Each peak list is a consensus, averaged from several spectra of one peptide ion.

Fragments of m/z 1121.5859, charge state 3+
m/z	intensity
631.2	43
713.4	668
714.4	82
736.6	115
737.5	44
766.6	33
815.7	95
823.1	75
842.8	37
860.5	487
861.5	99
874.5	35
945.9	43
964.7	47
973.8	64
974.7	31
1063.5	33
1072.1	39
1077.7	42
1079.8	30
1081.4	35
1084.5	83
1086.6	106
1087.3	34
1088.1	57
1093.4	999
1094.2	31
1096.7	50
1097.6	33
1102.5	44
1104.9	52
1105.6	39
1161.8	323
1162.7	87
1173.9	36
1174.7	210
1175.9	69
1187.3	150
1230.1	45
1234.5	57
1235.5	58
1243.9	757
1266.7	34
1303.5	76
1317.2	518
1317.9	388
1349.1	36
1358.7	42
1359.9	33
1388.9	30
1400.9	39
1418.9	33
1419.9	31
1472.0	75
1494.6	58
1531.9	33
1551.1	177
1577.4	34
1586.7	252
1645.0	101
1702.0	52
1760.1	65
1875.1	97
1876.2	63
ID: (+304.21)-QVVSLC(+57.02)Q(+0.98)APFLLDDPNVGMIFPADAIAR - fairly confident, 85%; another sequence or form - doubtful, 15%
PTMs: an iTRAQ 8-plex tag on the N-terminus, carbamidomethylation on C6 and deamidation on Q7
Backbone bonds with an ion: 8 of 27
Protein: Glutamate--glyoxylate aminotransferase 2 (GGAT2, Q9S7E9)
Species: Arabidopsis thaliana
Stretches of unproven order: Q1-L5, C6-F10, P15-V17, G18-I20, P22-R28
Interpreted peaks:
713.4: y7
714.4: y7 13C
736.6: y14++
860.5: y8
861.5: y8 13C
964.7: y18++
1086.6: y20++ or y10-H2O
1102.5: b7-H2O
1161.8: y11
1162.7: y11 13C
1174.7: b8-NH3
1175.9: b8-NH3 13C
1266.7: y23++
1400.9: b23-H2O++
1472.0: y14
1531.9: b11-NH3
1586.7: y15
1645.0: b12-NH3
1702.0: y16
1875.1: b14-NH3
1876.2: b14-NH3 13C

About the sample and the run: The specimen is from Arabidopsis thaliana. Spectra were acquired by CID fragmentation. Fragment tolerance: 0.5 m/z.